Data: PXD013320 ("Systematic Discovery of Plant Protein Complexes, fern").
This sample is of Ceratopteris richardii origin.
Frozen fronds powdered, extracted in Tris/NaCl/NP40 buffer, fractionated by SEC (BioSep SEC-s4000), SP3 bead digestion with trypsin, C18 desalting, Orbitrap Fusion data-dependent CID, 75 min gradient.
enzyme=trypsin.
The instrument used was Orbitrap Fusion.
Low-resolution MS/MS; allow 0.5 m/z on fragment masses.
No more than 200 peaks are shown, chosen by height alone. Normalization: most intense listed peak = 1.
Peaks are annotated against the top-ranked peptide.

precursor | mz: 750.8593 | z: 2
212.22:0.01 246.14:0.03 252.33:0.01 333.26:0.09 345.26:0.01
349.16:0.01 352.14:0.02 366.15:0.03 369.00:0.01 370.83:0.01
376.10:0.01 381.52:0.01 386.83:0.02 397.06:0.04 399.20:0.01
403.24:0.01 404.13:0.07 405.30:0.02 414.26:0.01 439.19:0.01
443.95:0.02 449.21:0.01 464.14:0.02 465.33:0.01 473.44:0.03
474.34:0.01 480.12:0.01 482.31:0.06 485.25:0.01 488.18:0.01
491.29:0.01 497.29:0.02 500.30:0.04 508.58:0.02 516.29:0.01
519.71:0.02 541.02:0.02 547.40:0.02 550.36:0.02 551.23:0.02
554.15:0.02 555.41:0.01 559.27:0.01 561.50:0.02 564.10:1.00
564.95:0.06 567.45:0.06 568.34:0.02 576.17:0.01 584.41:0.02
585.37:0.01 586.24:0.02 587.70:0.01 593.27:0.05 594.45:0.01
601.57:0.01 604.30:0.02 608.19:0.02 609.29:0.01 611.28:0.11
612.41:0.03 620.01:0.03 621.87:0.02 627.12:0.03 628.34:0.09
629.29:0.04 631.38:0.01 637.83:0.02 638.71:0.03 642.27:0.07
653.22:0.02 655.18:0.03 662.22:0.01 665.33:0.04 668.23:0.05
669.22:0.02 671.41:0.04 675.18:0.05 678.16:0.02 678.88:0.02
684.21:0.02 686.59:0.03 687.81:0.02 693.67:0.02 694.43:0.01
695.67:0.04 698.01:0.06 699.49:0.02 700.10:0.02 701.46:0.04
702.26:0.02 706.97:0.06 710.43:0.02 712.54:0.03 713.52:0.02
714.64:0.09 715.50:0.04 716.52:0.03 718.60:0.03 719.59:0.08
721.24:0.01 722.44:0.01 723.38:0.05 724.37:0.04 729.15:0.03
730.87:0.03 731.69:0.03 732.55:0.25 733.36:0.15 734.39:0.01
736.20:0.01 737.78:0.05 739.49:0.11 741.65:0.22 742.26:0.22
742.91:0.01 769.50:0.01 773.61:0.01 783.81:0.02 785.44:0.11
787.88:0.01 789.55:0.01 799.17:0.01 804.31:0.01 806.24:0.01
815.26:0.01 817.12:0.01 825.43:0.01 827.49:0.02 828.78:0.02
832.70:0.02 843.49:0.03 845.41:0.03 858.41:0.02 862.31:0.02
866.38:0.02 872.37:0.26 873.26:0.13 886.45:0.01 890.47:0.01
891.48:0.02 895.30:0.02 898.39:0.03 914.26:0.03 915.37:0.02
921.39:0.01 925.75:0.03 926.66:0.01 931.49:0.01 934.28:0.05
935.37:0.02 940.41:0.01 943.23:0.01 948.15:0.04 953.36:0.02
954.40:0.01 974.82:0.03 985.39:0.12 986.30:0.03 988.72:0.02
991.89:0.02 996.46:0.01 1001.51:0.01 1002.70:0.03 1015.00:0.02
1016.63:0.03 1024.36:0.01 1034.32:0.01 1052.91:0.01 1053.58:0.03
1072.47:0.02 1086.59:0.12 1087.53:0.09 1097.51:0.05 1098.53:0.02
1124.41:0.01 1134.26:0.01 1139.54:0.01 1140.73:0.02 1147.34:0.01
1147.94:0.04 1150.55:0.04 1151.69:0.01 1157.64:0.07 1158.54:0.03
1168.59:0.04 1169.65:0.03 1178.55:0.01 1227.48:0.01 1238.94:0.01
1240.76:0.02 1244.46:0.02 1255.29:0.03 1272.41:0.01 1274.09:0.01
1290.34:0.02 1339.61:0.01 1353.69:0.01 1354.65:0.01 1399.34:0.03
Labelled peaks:
246.14,y2+
333.26,y3+
567.45,y5+
785.44,y7+
872.37,y8+
985.39,y9+
1086.59,y10+
1157.64,y11+
1097.51,b12+
1168.59,b13+
611.28,b8-H2O+
845.41,b10-H2O+
1150.55,b13-H2O+
741.65,parent-H2O++
568.34,y5+ M+1
612.41,b8-H2O+ M+1
873.26,y8+ M+1
986.30,y9+ M+1
1087.53,y10+ M+1
1098.53,b12+ M+1
1151.69,b13-H2O+ M+1
1158.54,y11+ M+1
1169.65,b13+ M+1
Proposed peptide: AGAGSATLSM[Oxidation]AYASAR (prob. 0.99)
Elemental formula: C61H101N19O23S; Calculated monoisotopic mass: 1499.7038 Da; Precursor mass error: +0.1 ppm; Share of listed intensity explained: 23%; Backbone bonds with an ion: 9 of 15; Protein: malate dehydrogenase (KP509_28G059400, A0A8T2REE3); Protein positions: 306-321; Protein's organism: Ceratopteris richardii; Measured neutral mass: 1499.704 Da; Order taken from the database: A1-S5, M10-A11, A15-R16